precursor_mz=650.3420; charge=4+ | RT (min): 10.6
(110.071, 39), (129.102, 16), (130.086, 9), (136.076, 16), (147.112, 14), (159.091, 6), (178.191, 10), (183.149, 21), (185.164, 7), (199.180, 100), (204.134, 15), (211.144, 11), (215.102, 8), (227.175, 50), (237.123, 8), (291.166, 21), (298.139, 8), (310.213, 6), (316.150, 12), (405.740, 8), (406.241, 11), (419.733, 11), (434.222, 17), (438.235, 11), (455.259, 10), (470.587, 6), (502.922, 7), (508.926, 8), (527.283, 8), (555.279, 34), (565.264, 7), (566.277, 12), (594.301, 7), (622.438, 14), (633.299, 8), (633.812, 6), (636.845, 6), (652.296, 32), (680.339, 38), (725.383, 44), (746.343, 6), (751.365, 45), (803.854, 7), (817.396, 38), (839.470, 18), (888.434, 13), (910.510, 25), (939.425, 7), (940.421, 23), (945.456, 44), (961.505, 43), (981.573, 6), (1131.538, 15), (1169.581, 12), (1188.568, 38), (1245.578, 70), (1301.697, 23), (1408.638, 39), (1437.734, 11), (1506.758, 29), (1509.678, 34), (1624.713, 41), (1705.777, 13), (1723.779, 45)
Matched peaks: y1 +K 147.112, y4 +TAD 434.222, y5 +M 565.264, y6 +S 652.296, y7 +V 751.365, y9 +PI 961.505, b5 455.259, b12^2 594.301, b14 +LH 1437.734, b15^3 +S 508.926, y1-H2O 129.102, y1-NH3 130.086, y3-NH3 316.150, b5-NH3 438.235, b12-H2O 1169.581, b15-H2O 1506.758, int(PIV) 310.213, imm. H 110.071
Peptide candidates:
1) AGLNVHNSHVTGLHSLPIVSMTADK: probable, 90%
PTMs: none | Molecular formula: C112H184N34O35S | Mass error: +0.2 ppm | Bonds covered: 10 of 24 | Measured neutral mass: 2597.339 Da

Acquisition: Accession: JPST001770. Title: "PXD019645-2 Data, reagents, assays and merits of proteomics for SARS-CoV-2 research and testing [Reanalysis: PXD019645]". Protease used: trypsin. MS used: Orbitrap Fusion Lumos.